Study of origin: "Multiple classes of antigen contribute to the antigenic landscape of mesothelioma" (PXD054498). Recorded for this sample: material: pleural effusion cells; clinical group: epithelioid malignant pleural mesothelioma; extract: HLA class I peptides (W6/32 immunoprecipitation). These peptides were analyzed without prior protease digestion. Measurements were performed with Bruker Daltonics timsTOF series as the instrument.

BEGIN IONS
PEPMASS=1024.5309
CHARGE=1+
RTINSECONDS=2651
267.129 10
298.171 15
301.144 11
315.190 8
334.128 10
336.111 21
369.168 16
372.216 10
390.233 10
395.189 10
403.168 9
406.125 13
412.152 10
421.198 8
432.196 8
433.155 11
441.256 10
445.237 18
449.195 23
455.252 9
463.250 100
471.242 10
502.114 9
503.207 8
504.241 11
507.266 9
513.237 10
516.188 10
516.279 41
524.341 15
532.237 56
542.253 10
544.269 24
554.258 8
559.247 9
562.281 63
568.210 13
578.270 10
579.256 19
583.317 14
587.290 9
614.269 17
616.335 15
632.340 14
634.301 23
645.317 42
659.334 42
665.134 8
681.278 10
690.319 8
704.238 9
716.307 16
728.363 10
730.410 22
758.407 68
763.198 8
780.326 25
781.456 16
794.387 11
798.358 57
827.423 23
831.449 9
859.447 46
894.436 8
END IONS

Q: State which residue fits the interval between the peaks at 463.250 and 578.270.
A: The step is 115.020; aspartate (D) has residue mass 115.027 and matches it.

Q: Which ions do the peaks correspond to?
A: 463.250 [y_4]; 758.407 [b_7]; 562.281 [b_5]; 798.358 [y_7]; 859.447 [b_8]; 659.334 [b_6]; 544.269 [b_5-H2O]; 449.195 [internal IYGD]; 730.410 [a_7]; 336.111 [internal YGD]; 445.237 [y_4-H2O]; 369.168 [internal GDPV]; 298.171 [internal PVT]; 578.270 [y_5]; 390.233 [b_3]; 267.129 [y_2]; 831.449 [a_8]

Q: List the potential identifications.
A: IIYGDPVTF
Assignment confidence: 99%

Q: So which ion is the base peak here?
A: The peak at m/z 463.250 belongs to y_4, i.e. the last 4 residues (PVTF), charge 1+.

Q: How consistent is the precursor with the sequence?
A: The m/z should be 1024.5350 in theory, so the error is -4.0 ppm.

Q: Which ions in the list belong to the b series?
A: b3, b5, b6, b7 and b8.